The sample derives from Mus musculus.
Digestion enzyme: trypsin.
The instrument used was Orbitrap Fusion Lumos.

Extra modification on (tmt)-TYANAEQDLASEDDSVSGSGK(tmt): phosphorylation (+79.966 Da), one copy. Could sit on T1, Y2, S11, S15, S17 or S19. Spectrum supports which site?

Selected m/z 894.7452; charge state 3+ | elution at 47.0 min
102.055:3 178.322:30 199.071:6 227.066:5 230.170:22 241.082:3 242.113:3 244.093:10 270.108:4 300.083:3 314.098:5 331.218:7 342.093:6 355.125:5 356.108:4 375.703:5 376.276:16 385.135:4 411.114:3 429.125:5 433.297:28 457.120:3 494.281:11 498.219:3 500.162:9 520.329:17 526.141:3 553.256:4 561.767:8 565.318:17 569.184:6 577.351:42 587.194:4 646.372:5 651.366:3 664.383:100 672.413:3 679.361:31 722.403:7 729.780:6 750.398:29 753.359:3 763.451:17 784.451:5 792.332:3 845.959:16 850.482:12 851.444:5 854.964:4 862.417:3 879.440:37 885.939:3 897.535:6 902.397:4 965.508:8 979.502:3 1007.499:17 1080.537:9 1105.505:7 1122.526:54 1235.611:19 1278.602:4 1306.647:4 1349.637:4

Take y7 at 850.482, y8 at 965.508 and y9 at 1080.537: this evidence fits S11 and not S15. Ion evidence (y5 at 664.383, y6 at 763.451 and y7 at 850.482) fits S11, not S17. There is a fit between y4 at 577.351, y5 at 664.383 and y6 at 763.451 and S11, and none between y4 at 577.351, y5 at 664.383 and y6 at 763.451 and S19. The site is S11, that is, (tmt)-TYANAEQDLAS(ph)EDDSVSGSGK(tmt).

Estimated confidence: 0.99
Labelled peaks:
376.276 y1
433.297 y2
520.329 y3
577.351 y4
664.383 y5
763.451 y6
850.482 y7
965.508 y8
1080.537 y9
902.397 y15^2+
331.218 b1
494.281 b2
565.318 b3
679.361 b4
750.398 b5
879.440 b6
1007.499 b7
1122.526 b8
1235.611 b9
1306.647 b10
646.372 y5-H2O
1278.602 y11-H3PO4
1349.637 y12-H3PO4
862.417 b6-NH3
1105.505 b8-NH3
651.366 a4
722.403 a5
851.444 a6
979.502 a7
244.093 internal QD
102.055 E immonium
230.170 tag ion